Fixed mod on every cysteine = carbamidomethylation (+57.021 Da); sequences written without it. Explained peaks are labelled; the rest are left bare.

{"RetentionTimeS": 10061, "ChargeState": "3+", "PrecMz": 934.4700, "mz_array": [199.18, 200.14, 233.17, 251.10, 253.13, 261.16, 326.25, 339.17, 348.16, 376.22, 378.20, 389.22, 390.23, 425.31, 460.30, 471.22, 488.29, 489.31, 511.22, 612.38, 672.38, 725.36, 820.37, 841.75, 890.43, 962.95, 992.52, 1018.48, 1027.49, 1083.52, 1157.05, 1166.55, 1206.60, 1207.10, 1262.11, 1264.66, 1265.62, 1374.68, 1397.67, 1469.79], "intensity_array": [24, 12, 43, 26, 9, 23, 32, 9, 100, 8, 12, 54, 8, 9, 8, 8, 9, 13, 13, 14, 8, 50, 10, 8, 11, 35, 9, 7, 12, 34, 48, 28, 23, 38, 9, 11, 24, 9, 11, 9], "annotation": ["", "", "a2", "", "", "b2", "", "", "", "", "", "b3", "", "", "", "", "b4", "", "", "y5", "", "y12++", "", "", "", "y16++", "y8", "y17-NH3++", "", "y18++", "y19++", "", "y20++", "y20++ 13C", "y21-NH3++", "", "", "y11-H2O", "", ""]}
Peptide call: FIQVFLQSICDGERDENHPNLIR with an M+1 precursor
How sure: fairly confident
Mods: only the fixed ones
Elemental formula: C122H190N36O38S
Observed mass: 2800.388 Da (M+1 peak)
Residues the ladder does not order: F1-I2, L6-Q7, S8-D11, G12-D15, E16-H18, P19-R23

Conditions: Sample from Homo sapiens. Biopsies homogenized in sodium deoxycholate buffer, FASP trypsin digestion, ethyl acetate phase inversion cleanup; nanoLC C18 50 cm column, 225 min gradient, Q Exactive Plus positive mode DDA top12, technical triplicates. The sample: material: colon mucosa biopsy (sigmoid); clinical group: ulcerative colitis (non-inflamed tissue); method: nanoLC C18, Q Exactive Plus, positive DDA, label-free. The protease here was trypsin. How were the ions fragmented? By HCD.